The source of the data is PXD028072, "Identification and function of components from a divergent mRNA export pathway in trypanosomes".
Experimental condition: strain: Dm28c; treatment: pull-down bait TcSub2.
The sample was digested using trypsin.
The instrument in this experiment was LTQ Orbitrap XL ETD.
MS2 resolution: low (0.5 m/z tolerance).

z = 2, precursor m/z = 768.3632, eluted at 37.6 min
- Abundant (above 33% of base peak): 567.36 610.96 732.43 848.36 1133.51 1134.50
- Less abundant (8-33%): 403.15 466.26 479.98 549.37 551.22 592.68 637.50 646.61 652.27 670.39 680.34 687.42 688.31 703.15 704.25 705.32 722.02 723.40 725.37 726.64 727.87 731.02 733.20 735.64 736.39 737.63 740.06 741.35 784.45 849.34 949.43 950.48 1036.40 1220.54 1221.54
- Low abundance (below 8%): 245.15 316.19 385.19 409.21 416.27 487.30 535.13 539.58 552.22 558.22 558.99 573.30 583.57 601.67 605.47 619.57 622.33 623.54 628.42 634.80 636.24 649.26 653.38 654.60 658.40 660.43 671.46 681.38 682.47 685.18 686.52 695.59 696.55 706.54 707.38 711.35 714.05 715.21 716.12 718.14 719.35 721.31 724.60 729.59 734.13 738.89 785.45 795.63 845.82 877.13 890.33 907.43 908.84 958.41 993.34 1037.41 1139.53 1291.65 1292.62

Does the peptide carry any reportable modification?
Yep: oxidation on M14.

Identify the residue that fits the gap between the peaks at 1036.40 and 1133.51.
That is a gap of 97.11, so it matches proline (P) (residue mass 97.05).

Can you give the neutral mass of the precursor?
M = (m/z − 1.00728) × 2 = 1534.712 Da.

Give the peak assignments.
409.21: y3 +SM[Oxidation]R | 551.22: y5 +AA | 680.34: y6 +E | 848.36: y8 +PA | 949.43: y9 +T | 1036.40: y10 +S | 1133.51: y11 +P | 567.36: y11^2 | 1220.54: y12 +S | 610.96: y12^2 | 1291.65: y13 +A | 245.15: b2 +ML | 316.19: b3 +A | 403.15: b4 +S | 688.31: b7 +PST | 385.19: b4-18 | 670.39: b7-18 | 671.46: b7-18 iso1 | 849.34: y8 iso1 | 950.48: y9 iso1 | 1037.41: y10 iso1 | 1134.50: y11 iso1 | 1221.54: y12 iso1

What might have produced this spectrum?
* MLASPSTPAEAASM[Oxidation]R | 0.99

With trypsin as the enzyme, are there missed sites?
No site was missed.